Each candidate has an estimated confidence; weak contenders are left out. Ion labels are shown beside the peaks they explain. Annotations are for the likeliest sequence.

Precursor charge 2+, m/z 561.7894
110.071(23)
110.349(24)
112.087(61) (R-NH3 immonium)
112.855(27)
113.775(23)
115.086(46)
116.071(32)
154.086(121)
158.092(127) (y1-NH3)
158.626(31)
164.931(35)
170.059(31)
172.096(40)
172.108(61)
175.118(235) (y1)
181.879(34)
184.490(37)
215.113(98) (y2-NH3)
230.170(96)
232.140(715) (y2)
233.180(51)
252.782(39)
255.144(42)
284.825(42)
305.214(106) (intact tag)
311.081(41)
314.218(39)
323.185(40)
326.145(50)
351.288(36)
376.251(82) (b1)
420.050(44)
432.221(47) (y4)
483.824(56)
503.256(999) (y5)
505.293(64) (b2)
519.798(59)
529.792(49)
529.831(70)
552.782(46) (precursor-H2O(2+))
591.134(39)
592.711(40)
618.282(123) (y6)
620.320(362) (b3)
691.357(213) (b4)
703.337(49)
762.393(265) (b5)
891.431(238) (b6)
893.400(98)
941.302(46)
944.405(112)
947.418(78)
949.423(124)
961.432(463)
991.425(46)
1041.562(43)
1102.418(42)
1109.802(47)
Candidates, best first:
- (+304.21)-AEDAAEGR | 99%
Calculated mass: 1121.5638 Da; Precursor mass error: +0.4 ppm; Explained intensity: 60%; Bonds covered: 7 of 7; Precursor neutral mass: 1121.564 Da; Order not fixed by the main ion series: none

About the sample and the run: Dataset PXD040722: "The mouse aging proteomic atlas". The biological material was derived from Mus musculus. Experimental condition: strain: C57BL/6J; genotype: wild type; mixed in run: ages 6, 15, 24 and 30 months. The proteins underwent trypsin digestion. Source instrument: Orbitrap Fusion Lumos.